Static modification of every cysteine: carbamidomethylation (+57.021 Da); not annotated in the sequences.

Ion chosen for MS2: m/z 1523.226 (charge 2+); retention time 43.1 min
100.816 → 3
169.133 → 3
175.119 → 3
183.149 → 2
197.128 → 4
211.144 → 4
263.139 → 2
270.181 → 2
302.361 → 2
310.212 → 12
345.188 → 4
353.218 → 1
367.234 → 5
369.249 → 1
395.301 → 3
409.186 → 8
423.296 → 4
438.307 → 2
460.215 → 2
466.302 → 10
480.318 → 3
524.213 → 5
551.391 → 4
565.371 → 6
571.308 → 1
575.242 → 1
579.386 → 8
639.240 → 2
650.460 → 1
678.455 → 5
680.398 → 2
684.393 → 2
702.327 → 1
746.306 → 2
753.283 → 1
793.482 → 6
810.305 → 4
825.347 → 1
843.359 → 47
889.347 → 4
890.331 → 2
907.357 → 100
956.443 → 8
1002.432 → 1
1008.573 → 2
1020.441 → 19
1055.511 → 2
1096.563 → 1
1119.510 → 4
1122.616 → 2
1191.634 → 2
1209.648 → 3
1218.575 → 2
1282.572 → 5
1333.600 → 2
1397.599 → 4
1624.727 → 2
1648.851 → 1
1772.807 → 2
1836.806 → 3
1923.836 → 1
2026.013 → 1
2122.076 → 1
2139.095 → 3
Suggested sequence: IPVIGVVDTNNSPDNIDYVIPGNDDSM(ox)R (high)
Elemental formula: C129H205N35O48S; Calculated mass: 3044.4397 Da; Explained intensity: 95%; Bond coverage: 22 of 27; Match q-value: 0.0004; Protein match: Small ribosomal subunit protein uS2 (rpsB, Q5ZUS8); Protein positions: 181-208; Taxon: Legionella pneumophila; Order taken from the database: I1-P2, T9-N10, P13-D14, N15-I16, S26-M27
Fragment annotation: 169.133 = internal PV-28 | 175.119 = y1 | 183.149 = a2 | 197.128 = internal PV | 211.144 = b2 | 263.139 = internal YV | 270.181 = internal VIG | 310.212 = b3 | 345.188 = y3-64 | 367.234 = internal PVIG | 369.249 = internal VIGV | 395.301 = a4 | 409.186 = y3 | 423.296 = b4 | 460.215 = y4-64 | 466.302 = internal PVIGV | 480.318 = b5 | 524.213 = y4 | 551.391 = a6 | 565.371 = internal PVIGVV | 575.242 = y5-64 | 579.386 = b6 | 639.240 = y5 | 650.460 = a7 | 678.455 = b7 | 746.306 = y7-64 | 753.283 = y6 | 793.482 = b8 | 810.305 = y7 | 843.359 = y8-64 | 889.347 = y8-18 | 890.331 = y8-17 | 907.357 = y8 | 956.443 = y9-64 | 1002.432 = y9-18 | 1008.573 = b10 | 1020.441 = y9 | 1055.511 = y10-64 | 1119.510 = y10 | 1122.616 = b11 | 1191.634 = b12-18 | 1209.648 = b12 | 1218.575 = y11-64 | 1282.572 = y11 | 1333.600 = y12-64 | 1397.599 = y12 | 1624.727 = y14 | 1648.851 = b16 | 1772.807 = y16-64 | 1836.806 = y16 | 1923.836 = y17 | 2026.013 = b19 | 2122.076 = b20-17 | 2139.095 = b20

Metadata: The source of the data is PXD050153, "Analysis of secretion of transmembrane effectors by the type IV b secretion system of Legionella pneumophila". The sample under study is from Legionella pneumophila. Digested with trypsin. Tandem mass spectra were obtained on Q Exactive by means of HCD fragmentation.